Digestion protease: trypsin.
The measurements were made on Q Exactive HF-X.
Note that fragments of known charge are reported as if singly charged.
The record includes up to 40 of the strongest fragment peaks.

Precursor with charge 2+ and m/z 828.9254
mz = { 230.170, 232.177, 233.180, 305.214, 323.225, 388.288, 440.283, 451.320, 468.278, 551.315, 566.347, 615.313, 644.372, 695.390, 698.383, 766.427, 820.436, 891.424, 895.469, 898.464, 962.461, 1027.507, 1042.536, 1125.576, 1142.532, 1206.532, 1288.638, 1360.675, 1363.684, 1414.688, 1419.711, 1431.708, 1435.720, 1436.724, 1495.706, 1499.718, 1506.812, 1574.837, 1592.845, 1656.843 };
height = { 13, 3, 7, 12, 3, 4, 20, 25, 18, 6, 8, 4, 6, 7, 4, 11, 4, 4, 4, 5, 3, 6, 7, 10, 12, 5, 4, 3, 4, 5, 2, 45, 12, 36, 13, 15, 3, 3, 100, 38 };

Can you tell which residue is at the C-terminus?
Lysine, written K.

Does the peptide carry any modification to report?
Yes (a TMTpro tag on the N-terminus, oxidation on M2 and a TMTpro tag on K8).

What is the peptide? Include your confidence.
[+304.2071]-YM[+15.9949]FEAEDK[+304.2071] [99%]

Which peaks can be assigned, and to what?
305.214 whole tag; 440.283 a1+; 451.320 y1+; 468.278 b1+; 551.315 b2-CH4SO+; 566.347 y2+; 615.313 b2+; 695.390 y3+; 698.383 b3-CH4SO+; 766.427 y4+; 891.424 b4+; 895.469 y5+; 898.464 b5-CH4SO+; 962.461 b5+; 1027.507 b6-CH4SO+; 1042.536 y6+; 1125.576 y7-CH4SO+; 1142.532 b7-CH4SO+; 1206.532 b7+; 1656.843 p+